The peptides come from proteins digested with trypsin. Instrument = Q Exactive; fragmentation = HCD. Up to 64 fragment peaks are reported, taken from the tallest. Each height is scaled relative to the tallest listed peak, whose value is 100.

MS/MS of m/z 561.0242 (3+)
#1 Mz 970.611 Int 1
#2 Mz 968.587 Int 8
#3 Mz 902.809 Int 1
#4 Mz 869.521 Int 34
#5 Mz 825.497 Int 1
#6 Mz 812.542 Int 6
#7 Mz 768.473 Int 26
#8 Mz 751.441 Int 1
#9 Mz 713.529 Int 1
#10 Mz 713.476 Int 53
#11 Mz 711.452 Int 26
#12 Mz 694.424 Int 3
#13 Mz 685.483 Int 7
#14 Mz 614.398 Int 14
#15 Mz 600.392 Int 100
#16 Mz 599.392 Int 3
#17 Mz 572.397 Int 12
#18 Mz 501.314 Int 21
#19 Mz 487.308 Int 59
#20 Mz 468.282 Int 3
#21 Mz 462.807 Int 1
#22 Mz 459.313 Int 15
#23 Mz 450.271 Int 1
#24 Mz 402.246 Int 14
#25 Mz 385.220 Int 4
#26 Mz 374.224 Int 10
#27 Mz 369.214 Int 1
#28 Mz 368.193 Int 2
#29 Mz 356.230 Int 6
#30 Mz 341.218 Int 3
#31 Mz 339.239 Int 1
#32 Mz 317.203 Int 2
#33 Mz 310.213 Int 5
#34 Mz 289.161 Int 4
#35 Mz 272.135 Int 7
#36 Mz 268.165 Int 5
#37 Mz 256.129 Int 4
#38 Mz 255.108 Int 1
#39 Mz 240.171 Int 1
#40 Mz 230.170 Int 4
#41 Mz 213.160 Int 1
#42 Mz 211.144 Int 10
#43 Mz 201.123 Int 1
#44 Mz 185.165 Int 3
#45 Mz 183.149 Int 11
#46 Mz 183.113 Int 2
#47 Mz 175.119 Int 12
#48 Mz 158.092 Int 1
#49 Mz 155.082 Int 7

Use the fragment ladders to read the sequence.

The precursor at m/z 561.0242, charge 3+, has a neutral mass of 1680.051 Da.

y ladder, read from the C-terminal end, beginning with water plus a proton (19.018):
y1 175.119: +156.101 = R
y2 289.161: +114.042 = N
y3 402.246: +113.085 = L/I
y4 501.314: +99.068 = V
y5 614.398: +113.084 = L/I
y6 711.452: +97.054 = P
y7 768.473: +57.021 = G
y8 869.521: +101.048 = T
y9 968.587: +99.066 = V
Gap between the last y ion and the whole peptide (MH+): 712.47 = a gap of unknown composition

b series (read from the N-terminus; start 1.007, a proton):
b1 317.203: +316.196 = S with the terminal +229.16
b2 374.224: +57.021 = G
b3 487.308: +113.084 = L/I
b4 600.392: +113.084 = L/I
b5 713.476: +113.084 = L/I
b6 812.542: +99.066 = V
b8 970.611: +158.069 = tentatively A + S, or G + T, order unknown

Match: (+229.16)-SGLLLVTGPLVLNR, calculated mass 1680.050 Da. Note that the steps do not separate L from I.

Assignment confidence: near certain, 99%
Peak annotations: GP internal 155.082, y_1-17 158.092, y_1 175.119, VT-18 internal 183.113, PL-28 internal 183.149, LV-28 internal 185.165, VT internal 201.123, PL internal 211.144, LV internal 213.160, cleaved tag 230.170, TGP internal 256.129, GPL internal 268.165, y_2-17 272.135, y_2 289.161, PLV internal 310.213, b_1 317.203, y_6(2+) 356.230, TGPL internal 369.214, b_2 374.224, y_3-17 385.220, y_3 402.246, a_3 459.313, b_3 487.308, y_4 501.314, a_4 572.397, b_4 600.392, y_5 614.398, a_5 685.483, y_6-17 694.424, y_6 711.452, b_5 713.476, y_7-17 751.441, y_7 768.473, b_6 812.542, y_8 869.521, y_9 968.587, b_8 970.611